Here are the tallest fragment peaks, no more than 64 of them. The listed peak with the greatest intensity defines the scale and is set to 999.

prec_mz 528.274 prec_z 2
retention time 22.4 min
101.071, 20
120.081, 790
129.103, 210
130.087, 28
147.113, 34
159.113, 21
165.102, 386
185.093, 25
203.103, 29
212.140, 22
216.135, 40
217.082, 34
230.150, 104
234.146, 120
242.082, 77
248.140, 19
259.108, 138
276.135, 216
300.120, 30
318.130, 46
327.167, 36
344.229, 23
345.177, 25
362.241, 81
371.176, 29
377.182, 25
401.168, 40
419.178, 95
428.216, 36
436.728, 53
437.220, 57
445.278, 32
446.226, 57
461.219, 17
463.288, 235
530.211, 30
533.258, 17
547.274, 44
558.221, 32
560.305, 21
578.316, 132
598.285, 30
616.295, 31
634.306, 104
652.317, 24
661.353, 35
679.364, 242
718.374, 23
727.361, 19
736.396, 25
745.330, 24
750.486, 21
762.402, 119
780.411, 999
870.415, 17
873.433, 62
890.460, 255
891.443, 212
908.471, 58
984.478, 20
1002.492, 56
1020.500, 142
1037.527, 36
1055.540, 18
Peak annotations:
| m/z | ion |
|---|---|
| 101.071 | imm(Q) |
| 120.081 | imm(F) |
| 129.103 | y1-H2O |
| 130.087 | y1-NH3 |
| 147.113 | y1 |
| 185.093 | internal TT-H2O |
| 203.103 | internal TT |
| 212.140 | internal TK-H2O |
| 216.135 | y2-H2O |
| 217.082 | internal TD |
| 230.150 | internal TK |
| 234.146 | y2 |
| 248.140 | a2 |
| 259.108 | b2-NH3 |
| 276.135 | b2 |
| 300.120 | internal TTD-H2O |
| 318.130 | internal TTD |
| 327.167 | internal DTK-H2O |
| 344.229 | y3-H2O |
| 345.177 | internal DTK |
| 362.241 | y3 |
| 377.182 | b3 |
| 419.178 | internal TTDT |
| 445.278 | y4-H2O |
| 446.226 | y8-NH3++ |
| 463.288 | y4 |
| 560.305 | y5-H2O |
| 578.316 | y5 |
| 661.353 | y6-H2O |
| 679.364 | y6 |
| 762.402 | y7-H2O |
| 780.411 | y7 |
| 890.460 | y8-H2O |
| 891.443 | y8-NH3 |
| 908.471 | y8 |
| 1055.540 | parent |
Possible sequences:
  FQTTDTKSK | high, 99%
Elemental formula: C45H74N12O17 | Calculated monoisotopic mass: 1054.5295 Da | Explained intensity: 76% | Bond coverage: 8 of 8 | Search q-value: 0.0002 | Protein match: Short coiled-coil protein (SCOC, Q9UIL1) | Species: Homo sapiens

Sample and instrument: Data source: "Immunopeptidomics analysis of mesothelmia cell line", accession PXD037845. Species of origin: Homo sapiens. Which protease was used? None; the peptides were measured undigested. The spectra were recorded on Orbitrap Fusion.